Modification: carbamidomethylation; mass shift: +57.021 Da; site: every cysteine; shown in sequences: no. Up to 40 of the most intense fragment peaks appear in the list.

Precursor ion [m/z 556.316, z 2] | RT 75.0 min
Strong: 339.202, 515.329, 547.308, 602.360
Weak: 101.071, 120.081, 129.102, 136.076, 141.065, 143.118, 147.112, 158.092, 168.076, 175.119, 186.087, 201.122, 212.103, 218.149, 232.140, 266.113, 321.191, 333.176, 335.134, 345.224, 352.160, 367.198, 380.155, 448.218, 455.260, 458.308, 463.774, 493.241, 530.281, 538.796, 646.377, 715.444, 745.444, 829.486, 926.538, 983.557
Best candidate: QGPNLSGLLGR - 0.99
Mods: none | Molecular formula: C47H82N16O15 | Share of listed intensity explained: 71% | Bonds covered: 10 of 10 | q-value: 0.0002 | Precursor neutral mass: 1110.617 Da
Explained peaks:
175.119: y1 +R
232.140: y2 +G
345.224: y3 +L
458.308: y4 +L
515.329: y5 +G
602.360: y6 +S
715.444: y7 +L
829.486: y8 +N
926.538: y9 +P
463.774: y9++
983.557: y10 +G
186.087: b2 +QG
455.260: y9-NH3++
168.076: b2-H2O
266.113: b3-NH3
380.155: b4-NH3
493.241: b5-NH3
101.071: a1
158.092: a2
547.308: precursor-H2O++
201.122: LS internal
212.103: PN internal

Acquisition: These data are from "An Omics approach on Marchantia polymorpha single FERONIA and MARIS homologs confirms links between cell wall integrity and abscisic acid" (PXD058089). The sample was obtained from Marchantia polymorpha. Recorded for this sample: run type: fraction series; material: thallus with rhizoids; pooled conditions: Tak-1, Tak-2, Mpfer-1, Mpmri-1; extract: strong cation exchange fractionation; fraction: SCX fraction 5. Protease for the digest: trypsin. The measurements used Q Exactive Plus as the mass spectrometer and HCD for fragmentation.